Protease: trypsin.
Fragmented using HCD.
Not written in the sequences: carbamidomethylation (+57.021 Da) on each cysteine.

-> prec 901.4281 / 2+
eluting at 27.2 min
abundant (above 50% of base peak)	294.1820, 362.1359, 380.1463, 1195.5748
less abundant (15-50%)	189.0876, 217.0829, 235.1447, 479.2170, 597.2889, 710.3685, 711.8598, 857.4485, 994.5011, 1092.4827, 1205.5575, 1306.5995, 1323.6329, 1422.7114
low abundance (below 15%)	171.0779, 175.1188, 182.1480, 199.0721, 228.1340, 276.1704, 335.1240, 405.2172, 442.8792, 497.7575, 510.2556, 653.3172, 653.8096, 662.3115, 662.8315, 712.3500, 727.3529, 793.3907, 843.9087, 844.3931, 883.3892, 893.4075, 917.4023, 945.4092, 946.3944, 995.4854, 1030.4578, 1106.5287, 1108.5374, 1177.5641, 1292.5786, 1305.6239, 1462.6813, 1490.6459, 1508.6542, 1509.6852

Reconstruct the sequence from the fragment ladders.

The precursor appears at m/z 901.4281 with charge 2+; its neutral mass is 1800.842 Da.

From the C-terminus, the y series, with water plus one proton (19.018) as its origin:
y2 294.1820: +275.1642 = tentatively F + K, order unknown
y4 510.2556: +216.0736 = tentatively D + T, or E + S, order unknown
y5 597.2889: +87.0333 = S
y6 710.3685: +113.0796 = L/I
y7 857.4485: +147.0800 = F
y8 994.5011: +137.0526 = H
y9 1108.5374: +114.0363 = N
y10 1195.5748: +87.0374 = S
y11 1323.6329: +128.0581 = Q
y12 1422.7114: +99.0785 = V
MH+ minus the last y ion: 379.14 = an unresolved gap

b series | from N-terminus | start H+ (1.007):
b2 217.0829: +216.0756 = tentatively D + T, or E + S, order unknown
b3 380.1463: +163.0634 = Y
b4 479.2170: +99.0707 = V
b? 945.4092: +466.1922 = an unresolved gap
b? 1092.4827: +147.0735 = F
b? 1205.5575: +113.0748 = L/I
b? 1292.5786: +87.0211 = S
b? 1508.6542: +216.0756 = tentatively D + T, or E + S, order unknown
Taking water and the last b ion from MH+ leaves 275.18 = an unresolved gap

Putting the steps together: [216.0756 Da]YVQSNHFLS[216.0756 Da][275.1642 Da]. This is not a full sequence. Any L could be I.

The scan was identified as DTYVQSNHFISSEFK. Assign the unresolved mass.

- DT: calculated 216.075, observed 216.0756
- SE: calculated 216.075, observed 216.0756
- FK: calculated 275.163, observed 275.1642
Total: 1800.832 Da calculated, 1800.842 Da from the precursor.

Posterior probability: 99%
Peak labels: 189.0876 a2; 199.0721 b2-H2O; 217.0829 b2; 228.1340 int VQ; 276.1704 y2-H2O; 294.1820 y2; 362.1359 b3-H2O; 380.1463 b3; 405.2172 y3-H2O; 479.2170 b4; 497.7575 y8^2; 510.2556 y4; 597.2889 y5; 653.3172 y11-H2O^2; 653.8096 y11-NH3^2; 662.3115 y11^2; 710.3685 y6; 711.8598 y12^2; 793.3907 y13^2; 843.9087 y14^2; 857.4485 y7; 945.4092 b8; 994.5011 y8; 1092.4827 b9; 1108.5374 y9; 1177.5641 y10-H2O; 1195.5748 y10; 1205.5575 b10; 1292.5786 b11; 1305.6239 y11-H2O; 1306.5995 y11-NH3; 1323.6329 y11; 1422.7114 y12; 1490.6459 b13-H2O; 1508.6542 b13